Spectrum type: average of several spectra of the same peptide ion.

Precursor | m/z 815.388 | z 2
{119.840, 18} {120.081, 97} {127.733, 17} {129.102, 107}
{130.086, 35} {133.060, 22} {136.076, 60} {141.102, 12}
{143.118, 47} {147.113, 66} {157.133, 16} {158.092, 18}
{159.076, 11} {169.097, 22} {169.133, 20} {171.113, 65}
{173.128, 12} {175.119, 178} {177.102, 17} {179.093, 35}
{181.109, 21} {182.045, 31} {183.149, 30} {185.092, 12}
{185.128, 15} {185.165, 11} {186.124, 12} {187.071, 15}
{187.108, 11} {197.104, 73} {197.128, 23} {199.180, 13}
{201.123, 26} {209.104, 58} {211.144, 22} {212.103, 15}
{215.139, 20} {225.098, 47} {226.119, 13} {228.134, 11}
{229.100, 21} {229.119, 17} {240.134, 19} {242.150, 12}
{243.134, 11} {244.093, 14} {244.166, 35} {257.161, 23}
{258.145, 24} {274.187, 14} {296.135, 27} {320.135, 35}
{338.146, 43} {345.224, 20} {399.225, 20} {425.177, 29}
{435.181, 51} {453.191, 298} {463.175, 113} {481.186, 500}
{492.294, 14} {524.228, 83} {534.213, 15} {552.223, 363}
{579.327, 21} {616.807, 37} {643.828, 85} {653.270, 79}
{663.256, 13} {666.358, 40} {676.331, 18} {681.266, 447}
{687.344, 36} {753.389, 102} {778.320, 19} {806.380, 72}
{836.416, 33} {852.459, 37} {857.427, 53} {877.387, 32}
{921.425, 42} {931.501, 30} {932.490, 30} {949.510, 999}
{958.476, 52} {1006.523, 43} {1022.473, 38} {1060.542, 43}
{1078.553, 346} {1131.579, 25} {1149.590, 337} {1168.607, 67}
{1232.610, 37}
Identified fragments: 175.119 (y1), 274.187 (y2), 345.224 (y3), 492.294 (y4), 579.327 (y5), 666.358 (y6), 753.389 (y7), 852.459 (y8), 949.510 (y9), 1078.553 (y10), 1149.590 (y11), 643.828 (y12^2+), 687.344 (y13^2+), 481.186 (b4), 552.223 (b5), 681.266 (b6), 778.320 (b7), 877.387 (b8), 158.092 (y1-NH3), 257.161 (y2-NH3), 931.501 (y9-H2O), 932.490 (y9-NH3), 1060.542 (y10-H2O), 1131.579 (y11-H2O), 463.175 (b4-H2O), 534.213 (b5-H2O), 663.256 (b6-H2O), 229.100 (a2), 453.191 (a4), 524.228 (a5), 653.270 (a6), 806.380 (parent-H2O^2+), 143.118 (internal AV-CO), 169.097 (internal VS-H2O), 169.133 (internal PV-CO), 171.113 (internal AV), 173.128 (internal IS-CO), 181.109 (internal HA-CO), 187.108 (internal VS), 197.104 (internal SH-CO), 197.128 (internal PV), 201.123 (internal IS), 209.104 (internal HA), 225.098 (internal SH), 296.135 (internal SHA), 320.135 (internal HAE-H2O), 338.146 (internal HAE), 425.177 (internal SHAE), 120.081 (F immonium)
Proposed sequence: C[Pyro-carbamidomethyl]ISHAEPVSSSFAVR (prob. 99%)
Modifications: cyclised carbamidomethylation on C1 | Cleavages seen: 13 of 14 | Residues the ladder does not order: C1-I2

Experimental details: The sample material stems from Escherichia coli. Note that fragmentation was by HCD.